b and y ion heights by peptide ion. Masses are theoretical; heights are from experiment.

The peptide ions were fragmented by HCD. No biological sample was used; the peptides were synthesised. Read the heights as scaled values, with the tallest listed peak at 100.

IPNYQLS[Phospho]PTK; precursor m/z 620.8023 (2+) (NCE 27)
147.113 [11] (y(1))
211.144 [6] (b(2))
325.187 [3] (b(3))
345.213 [11] (y(3))
377.181 [1] (y(6)(2+))
512.212 [5] (y(4))
564.260 [100] (y(9)(2+))
616.309 [6] (b(5))
625.296 [4] (y(5))
729.393 [2] (b(6))
753.354 [2] (y(6))
916.418 [9] (y(7))
1030.460 [16] (y(8))
1127.513 [13] (y(9))

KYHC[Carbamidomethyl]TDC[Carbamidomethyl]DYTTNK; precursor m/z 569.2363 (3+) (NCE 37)
147.113 [57] (y(1))
261.156 [93] (y(2))
292.166 [12] (b(2))
345.655 [12] (b(5)(2+))
362.203 [79] (y(3))
403.169 [31] (b(6)(2+))
429.224 [50] (b(3))
463.251 [100] (y(4))
483.184 [17] (b(7)(2+))
540.697 [50] (b(8)(2+))
589.255 [17] (b(4))
622.229 [14] (b(9)(2+))
626.314 [55] (y(5))
741.341 [40] (y(6))
805.330 [36] (b(6))
901.372 [33] (y(7))
965.360 [17] (b(7))
1080.387 [38] (b(8))

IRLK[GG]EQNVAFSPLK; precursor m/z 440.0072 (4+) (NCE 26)
147.113 [14] (y(1))
179.128 [5] (y(3)(2+))
260.197 [5] (y(2))
270.192 [8] (b(2))
296.179 [7] (y(5)(2+))
332.858 [12] (b(7)(3+))
357.250 [52] (y(3))
377.732 [3] (b(5)(2+))
383.277 [4] (b(3))
441.761 [14] (b(6)(2+))
444.282 [36] (y(4))
498.783 [79] (b(7)(2+))
548.317 [33] (b(8)(2+))
583.836 [14] (b(9)(2+))
591.350 [100] (y(5))
625.414 [4] (b(4))
657.370 [8] (b(10)(2+))
662.387 [90] (y(6))
754.457 [4] (b(5))
761.456 [4] (y(7))
882.516 [5] (b(6))
996.559 [3] (b(7))

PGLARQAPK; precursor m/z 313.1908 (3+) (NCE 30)
147.113 [44] (y(1))
155.081 [40] (b(2))
244.166 [100] (y(2))
248.156 [21] (b(5)(2+))
268.166 [14] (b(3))
312.185 [71] (b(6)(2+))
315.203 [9] (y(3))
335.703 [14] (y(6)(2+))
347.703 [42] (b(7)(2+))
392.245 [17] (y(7)(2+))
420.756 [100] (y(8)(2+))
495.304 [12] (b(5))
599.362 [10] (y(5))
623.362 [17] (b(6))
670.399 [35] (y(6))
694.399 [15] (b(7))

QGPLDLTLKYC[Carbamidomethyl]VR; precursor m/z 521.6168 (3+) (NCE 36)
175.119 [14] (y(1))
186.087 [4] (b(2))
274.187 [5] (y(2))
434.218 [23] (y(3))
470.258 [14] (y(7)(2+))
526.800 [16] (y(8)(2+))
584.313 [28] (y(9)(2+))
597.281 [100] (y(4))
640.855 [13] (y(10)(2+))
689.382 [17] (y(11)(2+))
717.892 [2] (y(12)(2+))
725.383 [65] (b(7))
838.467 [34] (b(8))
939.508 [24] (y(7))
1052.592 [5] (y(8))
1167.619 [6] (y(9))
1280.703 [2] (y(10))

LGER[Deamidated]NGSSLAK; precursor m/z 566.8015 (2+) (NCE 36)
147.113 [29] (y(1))
171.113 [36] (b(2))
218.150 [35] (y(2))
300.155 [19] (b(3))
331.234 [11] (y(3))
338.685 [2] (y(7)(2+))
418.266 [17] (y(4))
505.298 [12] (y(5))
510.259 [2] (y(10)(2+))
562.320 [43] (y(6))
676.362 [100] (y(7))
833.448 [4] (y(8))
962.490 [2] (y(9))
1019.512 [6] (y(10))

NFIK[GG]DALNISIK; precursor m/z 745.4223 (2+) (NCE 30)
147.113 [19] (y(1))
260.197 [10] (y(2))
262.119 [82] (b(2))
347.229 [37] (y(3))
375.203 [51] (b(3))
460.313 [13] (y(4))
558.325 [26] (y(9)(2+))
572.311 [2] (b(9)(2+))
574.356 [24] (y(5))
614.867 [90] (y(10)(2+))
617.341 [9] (b(4))
687.440 [18] (y(6))
688.401 [63] (y(11)(2+))
732.367 [5] (b(5))
758.477 [32] (y(7))
803.405 [3] (b(6))
873.504 [100] (y(8))
916.489 [6] (b(7))
1030.532 [3] (b(8))
1115.642 [98] (y(9))
1143.616 [5] (b(9))
1228.726 [37] (y(10))
1230.648 [3] (b(10))

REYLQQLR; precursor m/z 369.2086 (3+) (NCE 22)
175.119 [11] (y(1))
272.664 [1] (y(4)(2+))
281.653 [2] (b(4)(2+))
286.151 [11] (b(2))
288.203 [16] (y(2))
345.682 [2] (b(5)(2+))
416.262 [57] (y(3))
449.214 [100] (b(3))
544.320 [35] (y(4))
562.298 [44] (b(4))
657.404 [1] (y(5))
690.357 [7] (b(5))
818.416 [1] (b(6))

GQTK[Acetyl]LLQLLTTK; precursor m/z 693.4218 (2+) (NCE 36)
147.113 [24] (y(1))
186.087 [74] (b(2))
248.160 [40] (y(2))
287.135 [17] (b(3))
349.208 [80] (y(3))
457.241 [5] (b(4))
462.292 [45] (y(4))
550.358 [1] (y(9)(2+))
570.325 [6] (b(5))
575.376 [48] (y(5))
600.882 [1] (y(10)(2+))
683.409 [3] (b(6))
703.435 [41] (y(6))
811.467 [1] (b(7))
816.519 [100] (y(7))
929.603 [88] (y(8))
1099.708 [29] (y(9))
1200.756 [29] (y(10))

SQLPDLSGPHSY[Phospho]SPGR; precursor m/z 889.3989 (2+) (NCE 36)
175.119 [10] (y(1))
216.098 [100] (b(2))
232.140 [2] (y(2))
329.193 [21] (y(3))
416.225 [10] (y(4))
490.703 [6] (y(8)(2+))
519.214 [10] (y(9)(2+))
562.730 [14] (y(10)(2+))
619.272 [17] (y(11)(2+))
659.255 [9] (y(5))
676.785 [8] (y(12)(2+))
725.312 [47] (y(13)(2+))
746.287 [26] (y(6))
781.854 [10] (y(14)(2+))
883.346 [8] (y(7))
980.399 [20] (y(8))
1037.420 [28] (y(9))
1124.452 [23] (y(10))
1237.536 [15] (y(11))
1352.563 [9] (y(12))
1362.573 [2] (b(12))
1449.616 [25] (y(13))

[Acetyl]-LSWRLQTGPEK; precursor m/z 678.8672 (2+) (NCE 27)
147.113 [100] (y(1))
243.134 [11] (b(2))
276.155 [8] (y(2))
373.208 [71] (y(3))
430.230 [100] (y(4))
464.764 [10] (y(8)(2+))
531.277 [77] (y(5))
557.804 [22] (y(9)(2+))
585.314 [41] (b(4))
601.320 [97] (y(10)(2+))
659.336 [22] (y(6))
698.398 [31] (b(5))
772.420 [27] (y(7))
826.457 [94] (b(6))
927.505 [55] (b(7))
928.521 [33] (y(8))
984.526 [90] (b(8))
1114.600 [5] (y(9))
1201.632 [17] (y(10))
1210.621 [95] (b(10))

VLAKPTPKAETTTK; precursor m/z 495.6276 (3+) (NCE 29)
147.113 [9] (y(1))
213.160 [28] (b(2))
248.160 [5] (y(2))
284.197 [3] (b(3))
438.245 [17] (y(8)(2+))
450.256 [7] (y(4))
453.792 [1] (b(9)(2+))
488.769 [1] (y(9)(2+))
537.295 [46] (y(10)(2+))
579.298 [5] (y(5))
601.343 [19] (y(11)(2+))
610.392 [6] (b(6))
636.862 [100] (y(12)(2+))
650.336 [24] (y(6))
693.404 [40] (y(13)(2+))
778.430 [4] (y(7))
875.483 [15] (y(8))
976.531 [3] (y(9))
1073.584 [24] (y(10))